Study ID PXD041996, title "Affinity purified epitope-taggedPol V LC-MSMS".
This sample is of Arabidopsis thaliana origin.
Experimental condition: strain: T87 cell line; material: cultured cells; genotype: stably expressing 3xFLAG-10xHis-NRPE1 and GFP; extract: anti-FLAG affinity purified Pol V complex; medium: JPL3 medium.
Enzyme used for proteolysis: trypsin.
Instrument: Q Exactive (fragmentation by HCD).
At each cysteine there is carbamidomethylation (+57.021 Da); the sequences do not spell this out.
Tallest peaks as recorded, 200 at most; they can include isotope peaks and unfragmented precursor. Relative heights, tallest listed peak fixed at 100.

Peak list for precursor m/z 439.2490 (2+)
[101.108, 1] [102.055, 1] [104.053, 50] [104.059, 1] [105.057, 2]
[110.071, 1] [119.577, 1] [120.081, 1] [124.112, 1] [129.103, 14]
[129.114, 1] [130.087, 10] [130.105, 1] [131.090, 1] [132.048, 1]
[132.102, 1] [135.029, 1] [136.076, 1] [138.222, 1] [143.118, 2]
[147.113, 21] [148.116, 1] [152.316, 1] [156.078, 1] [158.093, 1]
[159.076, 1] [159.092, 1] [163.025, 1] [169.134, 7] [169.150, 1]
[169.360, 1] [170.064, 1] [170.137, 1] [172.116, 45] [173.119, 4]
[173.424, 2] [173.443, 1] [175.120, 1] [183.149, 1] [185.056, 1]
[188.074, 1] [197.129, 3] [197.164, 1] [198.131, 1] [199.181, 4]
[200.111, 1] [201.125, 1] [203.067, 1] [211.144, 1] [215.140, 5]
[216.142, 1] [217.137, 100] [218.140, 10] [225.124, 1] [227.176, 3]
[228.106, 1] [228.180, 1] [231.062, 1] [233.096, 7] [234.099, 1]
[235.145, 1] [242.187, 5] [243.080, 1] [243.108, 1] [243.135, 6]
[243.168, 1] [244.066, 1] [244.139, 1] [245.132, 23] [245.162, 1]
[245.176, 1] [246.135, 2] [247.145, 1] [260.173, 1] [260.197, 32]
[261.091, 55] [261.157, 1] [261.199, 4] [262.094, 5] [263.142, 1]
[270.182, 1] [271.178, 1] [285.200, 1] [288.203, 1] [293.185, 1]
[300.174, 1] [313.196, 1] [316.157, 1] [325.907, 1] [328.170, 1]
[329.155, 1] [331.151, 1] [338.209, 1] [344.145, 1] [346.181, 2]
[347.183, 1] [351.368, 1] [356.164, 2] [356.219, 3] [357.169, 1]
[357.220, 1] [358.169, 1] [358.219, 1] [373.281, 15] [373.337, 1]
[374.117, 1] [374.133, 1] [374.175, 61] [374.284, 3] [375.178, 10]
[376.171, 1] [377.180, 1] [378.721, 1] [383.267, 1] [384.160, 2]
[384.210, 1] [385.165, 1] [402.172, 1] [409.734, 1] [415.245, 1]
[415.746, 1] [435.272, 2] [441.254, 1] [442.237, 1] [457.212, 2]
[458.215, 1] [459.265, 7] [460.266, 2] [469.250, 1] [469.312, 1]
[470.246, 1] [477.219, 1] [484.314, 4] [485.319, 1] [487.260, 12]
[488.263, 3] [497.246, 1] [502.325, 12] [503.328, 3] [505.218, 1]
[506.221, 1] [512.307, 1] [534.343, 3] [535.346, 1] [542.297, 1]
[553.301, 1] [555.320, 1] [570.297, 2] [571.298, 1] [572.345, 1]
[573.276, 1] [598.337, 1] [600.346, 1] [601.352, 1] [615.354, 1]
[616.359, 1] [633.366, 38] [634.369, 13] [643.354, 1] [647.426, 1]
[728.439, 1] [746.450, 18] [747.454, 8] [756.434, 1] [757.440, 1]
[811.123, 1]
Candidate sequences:
1. MLMEILK: confident, 99%
Calculated mass: 876.4813 Da; Intensity explained: 82%; Cleavages seen: 6 of 6
Labelled peaks:
101.11  imm(K)
102.06  imm(E)
104.05  imm(M)
105.06  imm(M) M+1
129.10  y1-H2O
130.09  y1-NH3
130.11  y1-H2O M+1
131.09  y1-NH3 M+1
147.11  y1
148.12  y1 M+1
199.18  int IL-CO
215.14  int EI-CO
216.14  int EI-CO M+1
217.14  a2
218.14  a2 M+1
225.12  int EI-H2O
227.18  int IL
228.18  int IL M+1
233.10  int ME-CO
234.10  int ME-CO M+1
242.19  y2-H2O
243.08  int ME-H2O
243.14  int EI
243.17  y2-NH3
244.14  int EI M+1
245.13  b2
246.14  b2 M+1
260.20  y2
261.09  int ME
261.20  y2 M+1
262.09  int ME M+1
338.21  int EIL-H2O
356.16  int LME-H2O
356.22  int EIL
357.17  int LME-H2O M+1
357.22  int EIL M+1
373.28  y3
374.18  int LME
375.18  int LME M+1
376.17  b3
477.22  a4
484.31  y4-H2O
485.32  y4-H2O M+1
487.26  int LMEI
488.26  int LMEI M+1
502.33  y4
503.33  y4 M+1
505.22  b4
506.22  b4 M+1
615.35  y5-H2O
616.36  y5-H2O M+1
633.37  y5
634.37  y5 M+1
728.44  y6-H2O
746.45  y6
747.45  y6 M+1